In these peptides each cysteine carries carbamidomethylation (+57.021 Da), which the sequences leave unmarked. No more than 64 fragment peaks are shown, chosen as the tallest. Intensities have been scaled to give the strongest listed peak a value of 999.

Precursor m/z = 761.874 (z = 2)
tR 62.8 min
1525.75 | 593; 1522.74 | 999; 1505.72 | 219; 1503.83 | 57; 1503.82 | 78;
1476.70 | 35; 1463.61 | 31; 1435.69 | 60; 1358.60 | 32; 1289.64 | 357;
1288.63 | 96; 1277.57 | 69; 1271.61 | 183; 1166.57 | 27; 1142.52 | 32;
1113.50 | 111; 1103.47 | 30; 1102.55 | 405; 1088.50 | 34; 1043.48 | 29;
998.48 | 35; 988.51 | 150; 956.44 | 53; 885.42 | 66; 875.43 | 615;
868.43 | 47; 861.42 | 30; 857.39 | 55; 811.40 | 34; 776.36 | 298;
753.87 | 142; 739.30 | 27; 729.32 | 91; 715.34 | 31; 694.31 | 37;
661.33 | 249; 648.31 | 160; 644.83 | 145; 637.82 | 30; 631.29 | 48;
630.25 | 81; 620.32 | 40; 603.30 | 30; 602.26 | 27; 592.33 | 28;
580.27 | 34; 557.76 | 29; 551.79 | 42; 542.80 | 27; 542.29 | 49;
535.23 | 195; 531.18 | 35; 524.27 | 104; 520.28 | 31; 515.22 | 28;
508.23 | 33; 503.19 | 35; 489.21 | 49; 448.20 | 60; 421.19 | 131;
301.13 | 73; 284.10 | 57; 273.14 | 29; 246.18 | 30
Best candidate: SFWNIVDHDYVK
Assignment confidence: 99%
Elemental formula: C72H99N17O20 | Share of listed intensity explained: 59% | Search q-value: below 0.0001 | Measured neutral mass: 1521.733 Da | Residues the ladder does not order: V11-K12
Assignments:
246.18: y2
421.19: b3
448.20: internal-FWN
515.22: internal-HDYV
524.27: y4
531.18: internal-DHDY
535.23: b4
551.79: y9^2+
557.76: b9^2+
620.32: a5
631.29: b5-NH3
644.83: y10^2+
648.31: b5
661.33: y5
776.36: y6
875.43: y7
988.51: y8
1102.55: y9
1271.61: y10-NH3
1277.57: b10
1288.63: y10
1358.60: b11-H2O
1435.69: y11
1522.74: precursor

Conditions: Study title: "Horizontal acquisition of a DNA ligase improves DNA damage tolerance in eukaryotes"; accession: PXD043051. Biological source: Adineta vaga. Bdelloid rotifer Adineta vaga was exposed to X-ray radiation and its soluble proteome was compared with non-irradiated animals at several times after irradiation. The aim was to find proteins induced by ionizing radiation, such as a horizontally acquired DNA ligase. The sample: material: whole animal soluble protein extract. Proteolytic enzyme: trypsin. MS instrument: timsTOF Pro.